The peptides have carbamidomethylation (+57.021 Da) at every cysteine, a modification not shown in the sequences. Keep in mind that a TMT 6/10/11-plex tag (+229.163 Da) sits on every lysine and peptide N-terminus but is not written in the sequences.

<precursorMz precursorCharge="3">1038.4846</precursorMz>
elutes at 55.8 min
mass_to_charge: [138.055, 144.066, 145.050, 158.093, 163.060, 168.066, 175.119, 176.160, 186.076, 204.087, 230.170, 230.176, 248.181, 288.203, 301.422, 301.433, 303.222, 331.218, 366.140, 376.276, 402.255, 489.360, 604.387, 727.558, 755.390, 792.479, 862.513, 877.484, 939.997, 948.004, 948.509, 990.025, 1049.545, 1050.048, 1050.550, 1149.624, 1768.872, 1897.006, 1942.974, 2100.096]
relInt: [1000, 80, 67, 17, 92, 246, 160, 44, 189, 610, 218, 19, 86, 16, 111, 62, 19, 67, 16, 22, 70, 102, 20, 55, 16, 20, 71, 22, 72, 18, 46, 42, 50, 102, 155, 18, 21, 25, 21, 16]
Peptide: TAN(+1216.42)ETSAEAYNLLLR as its M+2 isotope
ID confidence: probable
Mods: an N-glycan of composition HexNAc2Hex5 on N3
Formula: C125[13C]4H212N23[15N]O63
Calculated monoisotopic mass: 3110.4228 Da
Matched intensity: 77%
Protein's organism: Mus musculus
Neutral mass: 3112.432 Da (M+2 peak)
Explained peaks: 138.06 -> HexNAc fragment oxonium; 144.07 -> HexNAc fragment oxonium; 158.09 -> y1-NH3; 168.07 -> HexNAc-2H2O oxonium; 175.12 -> y1; 186.08 -> HexNAc-H2O oxonium; 204.09 -> HexNAc oxonium; 230.17 -> whole tag; 288.20 -> y2; 303.22 -> a1; 331.22 -> b1; 366.14 -> HexHexNAc oxonium; 402.26 -> b2; 862.51 -> y7; 948.00 -> Y0 2+; 948.51 -> Y0 2+ 13C; 1049.55 -> Y1 2+; 1050.05 -> Y1 2+ 13C; 1050.55 -> Y1 2+ 13C2; 1149.62 -> y10

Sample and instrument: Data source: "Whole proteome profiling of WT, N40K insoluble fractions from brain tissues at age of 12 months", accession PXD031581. This sample is of Mus musculus origin. Experimental condition: run type: fraction series; material: hippocampus; time: 12 months of age; extract: RIPA-insoluble fraction (8 M urea, 2% SDS); tmt mix: wild type and N40K transgenic; fraction: 36. The peptides result from digestion with trypsin. Measured on Q Exactive HF (HCD).